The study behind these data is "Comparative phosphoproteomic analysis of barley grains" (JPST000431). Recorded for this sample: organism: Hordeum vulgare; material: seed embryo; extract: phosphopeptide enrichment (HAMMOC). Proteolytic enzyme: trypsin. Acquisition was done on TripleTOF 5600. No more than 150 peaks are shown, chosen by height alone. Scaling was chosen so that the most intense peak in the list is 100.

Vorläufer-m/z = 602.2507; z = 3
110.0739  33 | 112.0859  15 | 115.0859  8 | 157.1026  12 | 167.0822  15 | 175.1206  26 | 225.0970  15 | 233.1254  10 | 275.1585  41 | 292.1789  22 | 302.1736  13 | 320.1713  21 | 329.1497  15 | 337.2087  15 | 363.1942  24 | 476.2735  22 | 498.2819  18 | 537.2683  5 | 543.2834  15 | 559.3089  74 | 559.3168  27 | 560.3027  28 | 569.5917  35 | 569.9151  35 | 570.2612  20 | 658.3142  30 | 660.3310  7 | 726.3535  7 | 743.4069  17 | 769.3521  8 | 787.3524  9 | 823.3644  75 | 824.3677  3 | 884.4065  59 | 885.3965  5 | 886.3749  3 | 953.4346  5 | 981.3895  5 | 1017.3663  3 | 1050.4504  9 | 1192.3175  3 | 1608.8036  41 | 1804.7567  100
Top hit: RYRT(+79.97)PS(+79.97)PEC(+57.02)SHVR
Est. probability: 0.99
Mods: phosphorylation on T4, phosphorylation on S6 and carbamidomethylation on C9 | Theoretical neutral mass: 1803.7277 Da | Precursor mass error: +1.4 ppm | Matched intensity: 51% | Bond coverage: 8 of 12 | Order taken from the database: R1-Y2, P5-S6, S10-V12
Labelled peaks: [(110.0739, "Imm-H"), (112.0859, "Imm-R-17"), (175.1206, "y1"), (225.0970, "SH internal"), (292.1789, "a2"), (320.1713, "b2"), (329.1497, "b4^2"), (476.2735, "b3"), (498.2819, "y4"), (559.3089, "b4-98"), (569.5917, "prec-98^3"), (658.3142, "y5"), (769.3521, "y6-18"), (787.3524, "y6"), (823.3644, "b6-98"), (824.3677, "b6-98 iso1"), (884.4065, "y7"), (953.4346, "y8-98")]